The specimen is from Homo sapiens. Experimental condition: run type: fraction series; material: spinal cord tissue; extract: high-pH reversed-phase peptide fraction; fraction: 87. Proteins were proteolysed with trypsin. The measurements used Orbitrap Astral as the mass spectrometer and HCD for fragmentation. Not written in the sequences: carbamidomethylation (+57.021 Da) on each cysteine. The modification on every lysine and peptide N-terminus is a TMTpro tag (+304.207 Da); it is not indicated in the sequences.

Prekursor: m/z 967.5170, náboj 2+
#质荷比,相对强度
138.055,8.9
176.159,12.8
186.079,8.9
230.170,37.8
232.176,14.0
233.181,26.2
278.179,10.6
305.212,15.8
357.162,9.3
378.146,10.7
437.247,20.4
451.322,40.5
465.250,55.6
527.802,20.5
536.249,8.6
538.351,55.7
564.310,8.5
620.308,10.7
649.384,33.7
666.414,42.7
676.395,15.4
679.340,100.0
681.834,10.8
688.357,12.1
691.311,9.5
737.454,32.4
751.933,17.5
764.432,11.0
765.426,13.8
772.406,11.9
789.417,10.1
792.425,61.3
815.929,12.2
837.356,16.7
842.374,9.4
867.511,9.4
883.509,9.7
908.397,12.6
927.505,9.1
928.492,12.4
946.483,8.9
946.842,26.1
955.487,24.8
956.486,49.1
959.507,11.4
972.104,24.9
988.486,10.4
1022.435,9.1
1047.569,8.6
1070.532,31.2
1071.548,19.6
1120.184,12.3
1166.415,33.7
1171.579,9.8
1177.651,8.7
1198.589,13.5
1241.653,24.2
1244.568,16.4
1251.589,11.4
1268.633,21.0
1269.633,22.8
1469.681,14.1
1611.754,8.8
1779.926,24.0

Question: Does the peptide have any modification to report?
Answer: Modifications to report: none.

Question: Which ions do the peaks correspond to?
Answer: 451.322 y1 +K; 538.351 y2 +S; 666.414 y3 +Q; 737.454 y4 +A; 465.250 b1 +C; 564.310 b2 +V; 679.340 b3 +D; 792.425 b4 +L; 955.487 b5 +Y; 1268.633 b8 +NQA; 649.384 y3-NH3; 1251.589 b8-NH3; 437.247 a1; 764.432 a4; 1269.633 b8 M+1

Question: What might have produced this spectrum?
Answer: CVDLYNQAQSK
Match confidence: high, 99%
Other candidates: nothing close

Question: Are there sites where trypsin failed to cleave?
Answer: No.

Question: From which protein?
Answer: Growth arrest-specific protein 7 (GAS7, O60861), residues 386 to 396.

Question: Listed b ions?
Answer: b1, b2, b3, b4, b5 and b8.